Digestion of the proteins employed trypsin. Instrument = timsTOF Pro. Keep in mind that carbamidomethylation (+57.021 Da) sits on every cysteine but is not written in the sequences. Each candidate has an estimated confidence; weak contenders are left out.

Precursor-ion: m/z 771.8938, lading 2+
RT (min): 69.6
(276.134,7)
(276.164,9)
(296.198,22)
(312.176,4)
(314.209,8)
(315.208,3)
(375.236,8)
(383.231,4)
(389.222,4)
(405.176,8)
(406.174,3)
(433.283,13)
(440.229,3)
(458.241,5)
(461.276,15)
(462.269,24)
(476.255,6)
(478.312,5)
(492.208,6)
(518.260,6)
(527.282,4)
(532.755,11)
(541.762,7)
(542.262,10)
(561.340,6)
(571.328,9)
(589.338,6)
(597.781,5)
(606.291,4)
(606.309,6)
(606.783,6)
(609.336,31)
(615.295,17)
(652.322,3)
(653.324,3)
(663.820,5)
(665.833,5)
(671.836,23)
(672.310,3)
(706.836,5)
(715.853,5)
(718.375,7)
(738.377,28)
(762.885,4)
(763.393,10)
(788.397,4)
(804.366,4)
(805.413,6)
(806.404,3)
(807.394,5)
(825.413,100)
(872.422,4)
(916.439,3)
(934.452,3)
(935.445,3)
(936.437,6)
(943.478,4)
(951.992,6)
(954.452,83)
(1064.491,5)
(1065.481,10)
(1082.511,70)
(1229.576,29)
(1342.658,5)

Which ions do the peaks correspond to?
mz,ion
276.134,FQ internal
276.164,y2
296.198,b3-H2O
314.209,b3
375.236,y3
389.222,IFQ internal
405.176,FQE internal
433.283,a4
461.276,b4
462.269,y4
492.208,FQES internal
518.260,IFQE internal
532.755,y9-H2O 2+
541.762,y9 2+
561.340,a5
571.328,b5-H2O
589.338,b5
606.291,y10-H2O 2+
606.783,y10-NH3 2+
609.336,y5
615.295,y10 2+
671.836,y11 2+
706.836,y12-NH3 2+
718.375,b6
738.377,y6
762.885,precursor-H2O 2+
763.393,precursor-NH3 2+
788.397,b7-NH3
805.413,b7
807.394,y7-H2O
825.413,y7
916.439,b8-H2O
934.452,b8
936.437,y8-H2O
954.452,y8
1064.491,b9-NH3
1065.481,y9-NH3
1082.511,y9
1229.576,y10
1342.658,y11

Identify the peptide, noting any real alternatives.
LSIFQESEFSVTR - 99%